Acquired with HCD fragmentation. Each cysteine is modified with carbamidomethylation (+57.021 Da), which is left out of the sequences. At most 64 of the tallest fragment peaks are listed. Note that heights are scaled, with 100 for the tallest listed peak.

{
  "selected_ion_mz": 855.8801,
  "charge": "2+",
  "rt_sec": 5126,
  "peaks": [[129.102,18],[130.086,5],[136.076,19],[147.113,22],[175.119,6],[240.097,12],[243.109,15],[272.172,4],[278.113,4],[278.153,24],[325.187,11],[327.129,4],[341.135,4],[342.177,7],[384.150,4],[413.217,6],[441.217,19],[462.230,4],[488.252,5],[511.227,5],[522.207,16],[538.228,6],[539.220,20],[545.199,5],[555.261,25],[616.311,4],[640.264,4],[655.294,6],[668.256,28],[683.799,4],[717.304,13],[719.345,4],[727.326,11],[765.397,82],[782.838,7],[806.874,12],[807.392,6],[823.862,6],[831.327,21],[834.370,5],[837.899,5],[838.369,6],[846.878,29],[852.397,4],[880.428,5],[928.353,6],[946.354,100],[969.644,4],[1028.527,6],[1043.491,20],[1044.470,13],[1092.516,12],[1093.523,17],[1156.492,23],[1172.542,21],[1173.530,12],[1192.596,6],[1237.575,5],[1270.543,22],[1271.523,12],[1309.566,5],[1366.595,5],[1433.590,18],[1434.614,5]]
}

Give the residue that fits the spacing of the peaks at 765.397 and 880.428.
A gap of 115.031 fits aspartate (D), residue mass 115.027.

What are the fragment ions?
147.113 y1 +K
278.153 y2 +M
441.217 y3 +Y
555.261 y4 +N
765.397 y6 +PI
880.428 y7 +D
1043.491 y8 +Y
1172.542 y9 +E
1309.566 y10 +H
655.294 y10²⁺
1366.595 y11 +G
683.799 y11²⁺
727.326 y12²⁺ +S
539.220 b5
668.256 b6 +E
831.327 b7 +Y
946.354 b8 +D
522.207 b9²⁺ +P
1156.492 b10 +I
1270.543 b11 +N
1433.590 b12 +Y
717.304 b12²⁺
782.838 b13²⁺ +M
129.102 y1-H2O
130.086 y1-NH3
538.228 y4-NH3
240.097 b2-H2O
327.129 b3-H2O
384.150 b4-H2O
928.353 b8-H2O
511.227 a5
640.264 a6
846.878 precursor-H2O²⁺
278.113 int(NY)
325.187 int(PIN)
488.252 int(PINY)
545.199 int(HEYD)
136.076 imm Y

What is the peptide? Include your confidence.
(ac)-SQSGHEYDPINYMK - very strong, 99%

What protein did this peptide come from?
E3 ubiquitin-protein ligase RBBP6 (RBBP6, Q7Z6E9), residues 136 to 149.